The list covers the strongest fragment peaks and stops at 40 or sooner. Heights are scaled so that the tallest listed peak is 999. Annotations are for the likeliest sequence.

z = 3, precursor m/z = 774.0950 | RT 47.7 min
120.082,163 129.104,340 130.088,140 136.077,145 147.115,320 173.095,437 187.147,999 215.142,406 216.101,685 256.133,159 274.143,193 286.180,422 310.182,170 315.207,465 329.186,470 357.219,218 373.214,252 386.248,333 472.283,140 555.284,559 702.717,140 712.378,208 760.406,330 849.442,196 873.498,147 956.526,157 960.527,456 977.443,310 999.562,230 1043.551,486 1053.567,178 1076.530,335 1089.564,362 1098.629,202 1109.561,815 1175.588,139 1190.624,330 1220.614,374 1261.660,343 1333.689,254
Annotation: 147.115 [y1 +K] | 310.182 [y2 +Y] | 712.378 [y6] | 849.442 [y7 +H] | 1109.561 [y9 +PY] | 555.284 [y9^2] | 1053.567 [y18^2] | 702.717 [y18^3] | 215.142 [b2 +TL] | 999.562 [b9] | 1098.629 [b10 +V] | 129.104 [y1-H2O] | 130.088 [y1-NH3] | 187.147 [a2] | 357.219 [int(KVE)] | 136.077 [imm Y]
Candidate: TLSNVQKVEVLPYHTMGLYK (90%)
Elemental formula: C106H170N26O30S | Error: +14.4 ppm | Matched intensity: 40% | Bonds covered: 8 of 19 | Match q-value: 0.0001 | Taxon: Carnobacterium divergens | Residues whose order the peaks leave open: T1-L2, S3-E9, P12-Y13, T15-L18
Likely interfering peptide: SQLMESITNEQLR/2 at m/z 774.90, with 216.101 [b2] | 329.186 [b3] | 760.406 [y6] | 960.527 [y8] | 1089.564 [y9] | 1220.614 [y10] | 1333.689 [y11]

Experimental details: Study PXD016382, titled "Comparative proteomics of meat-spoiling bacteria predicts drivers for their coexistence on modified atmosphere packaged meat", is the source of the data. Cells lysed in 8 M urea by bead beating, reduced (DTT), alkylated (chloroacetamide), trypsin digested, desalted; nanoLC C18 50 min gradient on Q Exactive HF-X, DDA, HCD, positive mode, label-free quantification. Proteins were proteolysed with trypsin. Acquisition details: instrument Q Exactive HF-X, fragmentation HCD.